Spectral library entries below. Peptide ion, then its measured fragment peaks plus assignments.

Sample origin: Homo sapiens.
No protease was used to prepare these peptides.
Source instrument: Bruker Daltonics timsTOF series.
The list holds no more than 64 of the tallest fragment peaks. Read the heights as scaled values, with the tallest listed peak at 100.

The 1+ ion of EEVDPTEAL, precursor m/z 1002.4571
259.092 3 b2+
314.144 2
328.145 5 int(PTE)
399.185 24 int(PTEA)
413.189 4
415.185 6
425.156 4
429.191 3
433.228 2 y4+
443.174 15 int(DPTE)
455.174 7 b4-H2O+
473.179 5 b4+
486.216 3
497.201 4
512.267 11 y5-H2O+
514.211 11
527.232 3
528.227 5
530.277 100 y5+
532.275 3
568.238 4
571.236 2
572.219 5
577.186 3
586.230 7
602.223 3
613.274 9
624.237 4
627.276 9
635.263 5
639.278 3
641.302 2
643.258 3
645.303 30 y6+
651.212 2
653.277 12 b6-H2O+
657.265 9
671.278 18 b6+
683.248 2
685.288 2
687.311 3
701.256 4
714.333 4
726.360 3 y7-H2O+
728.358 3
736.277 7
742.314 4
744.272 4
754.293 4
756.316 5
764.309 8
772.298 16
782.314 16 b7-H2O+
800.324 44 b7+
835.363 3
853.350 4 b8-H2O+
854.352 9
871.360 58 b8+
873.376 3
886.387 5
923.451 3
967.434 4
984.438 13 p-H2O+
986.486 3
Estimated probability: 99%

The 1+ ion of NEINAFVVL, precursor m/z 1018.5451
229.140 9
244.088 14 b2+
322.133 10
326.086 8
333.152 27 int(NAF)
340.152 12
344.116 9
355.134 8
357.167 42 b3+
373.113 9
401.217 9
411.206 17
417.246 8 int(AFVV)
429.163 16
432.225 15 int(NAFV)
436.211 11
454.188 9 b4-NH3+
455.188 16
457.220 11
459.218 16
462.194 18
471.205 17 b4+
490.209 9
512.248 27
514.234 15
525.226 24 b5-NH3+
531.284 26
542.250 81 b5+
544.260 10
546.264 11
558.274 23
560.210 9
573.262 12
575.297 13
576.241 11
596.298 23
599.355 18
624.290 9
627.274 15
630.297 15
639.309 16
641.315 22
644.302 31
646.373 11
655.273 20
658.280 33
661.323 18 a6+
672.292 67 b6-NH3+
675.344 30
689.318 98 b6+
726.345 25
744.373 18
754.329 25
756.388 15
757.318 12
760.390 32 a7+
770.369 9 b7-H2O+
771.356 40 b7-NH3+
773.383 11
788.391 100 b7+
842.445 11
870.433 18 b8-NH3+
887.464 24 b8+
1020.467 10
Estimated probability: 99%

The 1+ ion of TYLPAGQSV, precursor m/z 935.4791
265.117 3 b2+
273.088 1
326.171 3
354.170 12 int(PAGQ)
372.185 3 y4-H2O+
373.164 2 y4-NH3+
378.198 2 b3+
390.193 2 y4+
394.205 1
402.109 2
402.195 1
423.192 3
433.202 1
441.203 9 int(PAGQS)
444.227 2
450.200 1
455.216 1
459.215 1
467.256 3
471.224 2
475.250 2 b4+
502.240 2
506.245 1
508.281 1
518.283 2
522.261 4
523.256 1
531.144 2
536.273 2
540.271 5 y6-H2O+
541.255 9 y6-NH3+
546.286 3 b5+
554.279 1
555.283 5
558.283 100 y6+
575.313 2 a6+
585.300 1 b6-H2O+
589.228 1
600.272 1
601.192 1
603.306 4 b6+
614.189 3
618.284 3
620.342 1
653.355 3 y7-H2O+
671.368 26 y7+
688.321 2
697.222 7
703.374 3 a7+
705.305 2
713.359 2 b7-H2O+
714.343 6 b7-NH3+
715.233 2
731.370 9 b7+
750.365 1
800.382 2 b8-H2O+
818.396 5 b8+
917.470 4 p-H2O+
919.457 1
937.445 1
Estimated probability: 99%

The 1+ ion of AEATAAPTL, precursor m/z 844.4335
272.118 27 b3+
284.119 18
290.114 10
297.165 21
330.198 67 y3+
343.152 21
345.114 10
355.156 49 b4-H2O+
369.192 11
371.187 13
373.167 15 b4+
381.174 40
386.194 21
394.221 9
400.177 11
401.237 70 y4+
408.171 11
416.203 16 a5+
424.208 9
426.192 45 b5-H2O+
429.065 18
444.204 100 b5+
454.167 21
468.187 10
469.229 26
472.196 12
482.178 9
487.233 11
497.233 91 b6-H2O+
499.179 12
507.160 12
511.162 15
515.242 74 b6+
527.301 10
531.263 18
537.080 9
544.289 14
554.121 11
557.299 16
559.119 14
571.252 12
591.147 12
624.293 11
670.243 9
686.300 15
688.314 15
694.260 11
698.277 16
700.270 11
702.302 13
704.189 15
713.386 23
715.369 17
727.222 18
737.391 11
746.343 10
757.356 11
782.316 16
783.400 34
802.422 20
809.391 21
817.393 47
826.381 27
846.356 40
Estimated probability: 99%

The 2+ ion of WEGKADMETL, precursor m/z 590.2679
447.164 12
507.195 18
516.211 18 b9-NH3++
524.757 7
556.265 13
562.282 9
581.286 8
631.317 8
632.263 26
634.263 7
666.353 7
670.280 31 b6-NH3+
673.332 10
687.303 10 b6+
690.370 12
715.304 11
733.313 18
741.351 7
744.289 8
754.356 7
761.302 10
761.392 7
768.337 8
770.345 18
772.346 10
801.320 19 b7-NH3+
807.380 7 y7+
818.351 20 b7+
820.319 8
842.462 6
844.351 9
846.395 6 y8-H2O+
847.420 25
862.357 14
864.409 54 y8+
865.476 7
877.396 8
883.366 7
883.434 23
885.433 14
901.414 7
902.479 7
912.363 8
919.382 12 a8+
930.359 30 b8-NH3+
947.398 24 b8+
963.455 32
975.437 26 y9-H2O+
979.410 10
983.408 12
993.450 26 y9+
995.436 12
997.517 7
1016.493 7
1030.431 16 b9-H2O+
1048.430 15 b9+
1049.433 28
1064.513 11
1065.515 30
1078.292 9
1143.541 26
1162.504 26
1178.612 100
1180.542 34
Estimated probability: 99%

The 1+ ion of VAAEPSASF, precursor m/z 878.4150
302.172 5
315.119 4
327.145 4
331.149 4
343.157 6 int(PSAS)
345.113 4
350.189 5
355.193 5
367.153 6
394.111 4
402.105 7
413.199 6
417.182 4
421.135 4
427.182 5
454.185 5
457.126 3
459.245 5
462.182 3
464.200 6
467.221 7
468.250 4 b5+
483.614 4
484.240 4
486.216 5
490.225 5 y5-H2O+
496.228 6
508.232 100 y5+
513.241 7
523.129 4
526.180 5
537.229 4
544.243 5
555.269 16 b6+
556.049 8
567.282 4
574.504 10
579.258 4
581.313 4
582.255 4
599.293 8
603.287 8
607.243 5
608.300 8 b7-H2O+
611.248 7
615.286 8
620.269 5
626.308 15 b7+
628.300 3
637.268 12 y6+
657.311 5
659.338 5
672.302 5
688.249 5
692.331 5
695.319 6 b8-H2O+
699.227 4
709.310 9
712.139 5
713.328 7 b8+
770.431 4
800.324 4
836.378 5
861.410 17 p-NH3+
Estimated probability: 99%